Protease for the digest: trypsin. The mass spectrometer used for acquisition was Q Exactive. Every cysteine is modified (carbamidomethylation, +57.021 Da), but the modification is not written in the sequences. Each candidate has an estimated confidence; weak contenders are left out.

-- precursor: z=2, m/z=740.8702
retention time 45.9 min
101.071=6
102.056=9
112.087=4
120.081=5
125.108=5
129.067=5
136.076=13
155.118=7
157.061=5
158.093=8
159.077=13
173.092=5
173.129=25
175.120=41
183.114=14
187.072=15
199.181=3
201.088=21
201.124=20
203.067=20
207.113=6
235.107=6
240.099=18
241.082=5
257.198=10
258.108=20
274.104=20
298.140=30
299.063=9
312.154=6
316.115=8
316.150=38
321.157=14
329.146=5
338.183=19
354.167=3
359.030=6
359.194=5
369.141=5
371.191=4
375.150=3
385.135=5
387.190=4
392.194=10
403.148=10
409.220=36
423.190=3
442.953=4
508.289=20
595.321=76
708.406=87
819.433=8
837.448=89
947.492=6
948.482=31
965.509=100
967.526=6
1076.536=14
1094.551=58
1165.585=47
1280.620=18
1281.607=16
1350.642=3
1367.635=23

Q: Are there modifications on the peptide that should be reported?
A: No.

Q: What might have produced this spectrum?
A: LSDAEQELSVAYR, 99%

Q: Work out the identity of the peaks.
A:
101.07,imm Q
102.06,imm E
112.09,imm R-NH3
136.08,imm Y
158.09,y1-NH3
159.08,int. DA-CO
173.09,int. AE-CO
173.13,a2
175.12,y1
183.11,b2-H2O
187.07,int. DA
201.09,int. AE
201.12,b2
203.07,int. SD
207.11,int. AY-CO
235.11,int. AY
240.10,int. EQ-H2O
258.11,int. EQ
274.10,int. SDA
298.14,b3-H2O
316.12,int. DAE
316.15,b3
321.16,y2-NH3
329.15,int. AEQ
338.18,y2
359.19,a4
371.19,int. QEL
387.19,b4
392.19,y3-NH3
403.15,int. SDAE
409.22,y3
508.29,y4
595.32,y5
708.41,y6
819.43,y7-H2O
837.45,y7
947.49,y8-H2O
948.48,y8-NH3
965.51,y8
1076.54,y9-H2O
1094.55,y9
1165.59,y10
1280.62,y11
1367.64,y12